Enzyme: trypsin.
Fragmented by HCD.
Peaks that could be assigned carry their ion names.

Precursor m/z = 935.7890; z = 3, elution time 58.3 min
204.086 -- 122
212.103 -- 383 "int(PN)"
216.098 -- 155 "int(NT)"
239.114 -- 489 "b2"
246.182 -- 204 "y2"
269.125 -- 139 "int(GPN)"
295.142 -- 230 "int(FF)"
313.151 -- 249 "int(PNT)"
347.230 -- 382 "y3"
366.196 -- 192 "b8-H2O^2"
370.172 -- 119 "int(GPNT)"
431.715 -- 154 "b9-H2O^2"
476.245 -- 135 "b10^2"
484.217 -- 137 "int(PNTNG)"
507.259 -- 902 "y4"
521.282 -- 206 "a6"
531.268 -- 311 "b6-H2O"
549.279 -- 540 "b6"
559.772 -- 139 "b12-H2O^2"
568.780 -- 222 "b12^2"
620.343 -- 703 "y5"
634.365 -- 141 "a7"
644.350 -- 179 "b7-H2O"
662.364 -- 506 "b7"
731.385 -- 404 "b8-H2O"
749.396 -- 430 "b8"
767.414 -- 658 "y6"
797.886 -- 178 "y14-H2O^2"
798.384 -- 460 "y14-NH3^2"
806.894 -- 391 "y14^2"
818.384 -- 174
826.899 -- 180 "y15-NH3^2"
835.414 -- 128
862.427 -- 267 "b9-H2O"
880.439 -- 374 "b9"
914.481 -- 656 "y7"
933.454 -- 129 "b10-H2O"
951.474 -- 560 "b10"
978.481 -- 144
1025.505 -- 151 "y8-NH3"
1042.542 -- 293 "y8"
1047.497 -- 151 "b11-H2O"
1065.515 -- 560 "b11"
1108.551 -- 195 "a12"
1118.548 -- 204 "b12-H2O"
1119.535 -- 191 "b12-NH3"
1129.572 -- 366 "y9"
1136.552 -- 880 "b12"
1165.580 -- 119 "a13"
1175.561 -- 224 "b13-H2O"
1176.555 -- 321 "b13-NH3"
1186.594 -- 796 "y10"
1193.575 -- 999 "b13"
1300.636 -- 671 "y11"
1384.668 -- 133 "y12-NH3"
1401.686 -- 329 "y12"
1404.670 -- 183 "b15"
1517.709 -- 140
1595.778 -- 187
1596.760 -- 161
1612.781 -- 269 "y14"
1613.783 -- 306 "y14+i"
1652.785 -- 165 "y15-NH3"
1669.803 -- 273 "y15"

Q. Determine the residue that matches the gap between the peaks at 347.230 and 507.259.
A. A gap of 160.029 fits cysteine (C) with carbamidomethylation, residue mass 160.031.

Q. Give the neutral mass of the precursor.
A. 2804.345 Da = 3 × (m/z − 1.00728).

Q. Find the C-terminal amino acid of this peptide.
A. Residue: lysine (K).

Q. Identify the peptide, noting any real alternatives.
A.
1. HTGPGVLSMANAGPNTNGSQFFLC(cam)TVK [99%]

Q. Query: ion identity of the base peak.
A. The ion b13 accounts for m/z 1193.575: the first 13 residues (HTGPGVLSMANAG), charge 1+.

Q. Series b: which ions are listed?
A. b2, b6, b7, b8, b9, b10, b11, b12, b13 and b15.

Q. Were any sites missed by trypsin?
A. No missed cleavages.